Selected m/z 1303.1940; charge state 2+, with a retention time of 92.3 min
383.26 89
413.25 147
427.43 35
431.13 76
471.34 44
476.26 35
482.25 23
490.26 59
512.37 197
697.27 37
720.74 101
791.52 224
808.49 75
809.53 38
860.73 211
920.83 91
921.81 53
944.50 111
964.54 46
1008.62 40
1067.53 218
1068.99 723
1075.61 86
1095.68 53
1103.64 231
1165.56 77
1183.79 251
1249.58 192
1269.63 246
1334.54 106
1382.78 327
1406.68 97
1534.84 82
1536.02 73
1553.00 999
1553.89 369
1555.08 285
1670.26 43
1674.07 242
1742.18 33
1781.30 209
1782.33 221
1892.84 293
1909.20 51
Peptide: [Acetyl]-SDPAVNAQLDGIISDFEALK[iTRAQ8plex]R (0.99)
Modifications: acetylation on the N-terminus and an iTRAQ 8-plex tag on K20; Molecular formula: C107[13C]7H185N30[15N]O38; Precursor mass error: +1.2 ppm; Explained intensity: 53%; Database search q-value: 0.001; Protein match: Septin-9 (Septin9, A6HL12); Residues: 2-22
Assignments: 720.74 y3 +LK[iTRAQ8plex]R | 791.52 y4 +A | 920.83 y5 +E | 1067.53 y6 +F | 1269.63 y8 +SD | 1382.78 y9 +I | 1553.00 y11 +GI | 1781.30 y13 +LD | 1909.20 y14 +Q | 413.25 b4 | 512.37 b5 +V | 697.27 b7 +NA | 1165.56 y7-NH3 | 1534.84 y11-H2O | 808.49 b8-NH3 | 1406.68 b14-NH3 | 809.53 b8-NH3 isotope | 921.81 y5 isotope | 1553.89 y11 isotope | 1782.33 y13 isotope

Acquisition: The sample under study is from Rattus rattus. The sample: material: INS-1E insulinoma cells; strain: INS-1E. The protease here was trypsin. Run on LTQ Orbitrap Velos, fragmented with CID. Fragment masses are of low resolution, good to about 0.5 m/z.